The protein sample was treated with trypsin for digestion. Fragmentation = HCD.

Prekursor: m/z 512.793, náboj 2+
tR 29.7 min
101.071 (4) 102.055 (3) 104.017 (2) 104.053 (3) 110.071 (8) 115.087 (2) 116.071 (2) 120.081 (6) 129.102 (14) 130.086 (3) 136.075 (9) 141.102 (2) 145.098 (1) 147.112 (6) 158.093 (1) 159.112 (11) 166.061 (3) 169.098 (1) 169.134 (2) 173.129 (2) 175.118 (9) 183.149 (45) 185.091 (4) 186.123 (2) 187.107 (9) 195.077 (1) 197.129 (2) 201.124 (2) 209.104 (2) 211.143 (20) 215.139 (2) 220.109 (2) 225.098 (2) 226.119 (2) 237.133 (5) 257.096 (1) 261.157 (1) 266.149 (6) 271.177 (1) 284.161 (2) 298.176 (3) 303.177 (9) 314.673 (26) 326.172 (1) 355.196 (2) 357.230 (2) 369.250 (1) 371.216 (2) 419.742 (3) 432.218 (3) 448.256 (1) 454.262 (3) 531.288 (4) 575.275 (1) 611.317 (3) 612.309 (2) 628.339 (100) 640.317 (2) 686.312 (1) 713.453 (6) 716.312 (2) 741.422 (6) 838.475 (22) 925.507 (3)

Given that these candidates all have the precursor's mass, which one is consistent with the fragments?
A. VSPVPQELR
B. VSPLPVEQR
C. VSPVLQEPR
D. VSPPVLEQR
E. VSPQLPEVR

Best fit: B
How many b and y ions does each candidate match? 8 for A, 14 for B, 8 for C, 10 for D and 8 for E.

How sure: almost certain
Fragment annotation: y1+ = 175.118, y2+ = 303.177, y3+ = 432.218, y4+ = 531.288, y4++ = 266.149, y5+ = 628.339, y5++ = 314.673, y6+ = 741.422, y6++ = 371.216, y7+ = 838.475, y7++ = 419.742, y8+ = 925.507, b2+ = 187.107, b3+ = 284.161, y1-NH3+ = 158.093, y5-NH3+ = 611.317, b2-H2O+ = 169.098, a2+ = 159.112, PV-CO internal = 169.134, PL-CO internal = 183.149, SP internal = 185.091, PV internal = 197.129, PL internal = 211.143, SPL internal = 298.176, PVE internal = 326.172, Q immonium = 101.071, E immonium = 102.055